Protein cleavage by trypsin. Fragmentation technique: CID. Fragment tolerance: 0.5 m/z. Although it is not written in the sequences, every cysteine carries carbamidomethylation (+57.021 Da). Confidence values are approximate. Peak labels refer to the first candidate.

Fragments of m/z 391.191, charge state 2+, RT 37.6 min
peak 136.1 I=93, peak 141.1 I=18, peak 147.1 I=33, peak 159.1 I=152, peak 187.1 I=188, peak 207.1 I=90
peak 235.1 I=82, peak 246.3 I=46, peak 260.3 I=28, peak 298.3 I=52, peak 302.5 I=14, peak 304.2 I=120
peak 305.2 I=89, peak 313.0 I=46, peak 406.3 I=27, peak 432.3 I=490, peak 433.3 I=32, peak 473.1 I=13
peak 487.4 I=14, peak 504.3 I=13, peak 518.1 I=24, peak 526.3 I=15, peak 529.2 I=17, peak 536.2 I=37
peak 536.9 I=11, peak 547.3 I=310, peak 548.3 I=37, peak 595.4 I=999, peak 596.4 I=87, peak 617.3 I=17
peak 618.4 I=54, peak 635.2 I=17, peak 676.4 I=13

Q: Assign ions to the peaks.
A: 147.1 [y1 +K] | 246.3 [y2 +V] | 432.3 [y4 +GE] | 595.4 [y5 +Y] | 298.3 [y5^2] | 187.1 [b2 +DA] | 536.2 [b5 +YGE] | 635.2 [b6 +V] | 518.1 [b5-H2O] | 159.1 [a2] | 136.1 [immonium Y] | 433.3 [y4 iso1] | 596.4 [y5 iso1]

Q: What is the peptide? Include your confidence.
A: DAYGEVK
Match confidence: almost certain, 98%
Next best: -

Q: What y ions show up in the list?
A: y1, y2, y4 and y5.